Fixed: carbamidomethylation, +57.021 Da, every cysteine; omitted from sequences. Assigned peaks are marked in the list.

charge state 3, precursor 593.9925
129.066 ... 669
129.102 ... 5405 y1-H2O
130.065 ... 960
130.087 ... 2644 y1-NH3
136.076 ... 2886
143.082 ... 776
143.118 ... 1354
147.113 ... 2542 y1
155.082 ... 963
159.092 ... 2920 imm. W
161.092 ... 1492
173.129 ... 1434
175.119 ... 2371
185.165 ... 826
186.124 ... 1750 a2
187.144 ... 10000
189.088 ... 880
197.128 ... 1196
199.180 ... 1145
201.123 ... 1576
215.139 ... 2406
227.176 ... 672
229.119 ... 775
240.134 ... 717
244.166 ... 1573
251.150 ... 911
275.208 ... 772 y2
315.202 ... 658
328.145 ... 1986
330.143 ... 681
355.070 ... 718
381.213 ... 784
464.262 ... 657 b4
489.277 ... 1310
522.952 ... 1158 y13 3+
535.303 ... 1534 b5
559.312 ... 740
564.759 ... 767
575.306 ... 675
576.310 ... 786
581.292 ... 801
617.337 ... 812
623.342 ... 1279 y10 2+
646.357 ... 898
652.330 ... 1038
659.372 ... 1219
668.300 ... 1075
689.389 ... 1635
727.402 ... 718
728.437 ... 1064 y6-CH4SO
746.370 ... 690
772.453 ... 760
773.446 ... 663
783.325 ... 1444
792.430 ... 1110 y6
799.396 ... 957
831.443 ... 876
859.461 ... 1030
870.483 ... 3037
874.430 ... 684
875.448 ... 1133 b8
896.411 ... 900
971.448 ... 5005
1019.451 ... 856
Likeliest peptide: NVHLAPGWLM[Oxidation]QLEKK
P(correct): 90%
Other contenders: none
Modified residues: oxidation on M10 | Molecular formula: C81H130N22O21S | Precursor mass error: +3.1 ppm | Matched intensity: 26% | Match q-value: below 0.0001 | Precursor neutral mass: 1778.956 Da

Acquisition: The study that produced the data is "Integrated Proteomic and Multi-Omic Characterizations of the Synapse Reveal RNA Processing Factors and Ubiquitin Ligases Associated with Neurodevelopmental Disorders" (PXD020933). The study covers Homo sapiens and Mus musculus. The study maps the composition of the excitatory synapse by proteomics of postsynaptic density (PSD) preparations from human iPSC-derived induced neurons and third-trimester fetal human cortex. It also maps the interactors of the neurodevelopmental disorder proteins CUL3 and DDX3X by immunoprecipitation from adult mouse cortex, with IgG as control. Sample conditions: strain: hiPSC-derived induced neurons; material: induced neurons; time: 3 weeks; extract: postsynaptic density fraction. The peptides result from digestion with trypsin. MS instrument: Q Exactive | fragmentation: HCD.